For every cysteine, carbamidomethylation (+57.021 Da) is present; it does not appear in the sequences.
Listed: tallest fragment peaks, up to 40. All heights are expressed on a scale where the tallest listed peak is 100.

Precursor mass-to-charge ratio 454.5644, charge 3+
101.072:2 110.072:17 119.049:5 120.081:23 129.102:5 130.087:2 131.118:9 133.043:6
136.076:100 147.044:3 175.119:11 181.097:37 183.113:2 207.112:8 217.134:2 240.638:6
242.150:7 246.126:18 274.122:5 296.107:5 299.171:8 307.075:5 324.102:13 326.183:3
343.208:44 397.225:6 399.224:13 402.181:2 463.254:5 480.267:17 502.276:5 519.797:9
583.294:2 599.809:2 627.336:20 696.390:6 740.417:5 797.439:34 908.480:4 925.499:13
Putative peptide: YCLQGLFHPAR
Probability correct: 0.99
PTMs: only the fixed ones
Error: +0.3 ppm
Explained intensity: 80%
Bonds covered: 9 of 10
Taxon: Homo sapiens
Peak identities: {"175.119": "y1", "343.208": "y3", "480.267": "y4", "240.638": "y4^2+", "627.336": "y5", "740.417": "y6", "797.439": "y7", "399.224": "y7^2+", "925.499": "y8", "463.254": "y8^2+", "519.797": "y9^2+", "599.809": "y10^2+", "324.102": "b2", "326.183": "y3-NH3", "908.480": "y8-NH3", "296.107": "a2", "242.150": "internal-LQ", "246.126": "internal-CL-CO", "274.122": "internal-CL", "299.171": "internal-LQG", "402.181": "internal-CLQ", "101.072": "immonium Q", "110.072": "immonium H", "120.081": "immonium F", "133.043": "immonium C(cam)", "136.076": "immonium Y"}

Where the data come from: Derived from Homo sapiens. Conditions of this sample: run type: fraction series; strain: Hep3B; material: cells; health: hepatocellular carcinoma; method: Q Exactive, data-dependent LC-MS/MS; fraction: fraction 16. Fragmentation was done with HCD.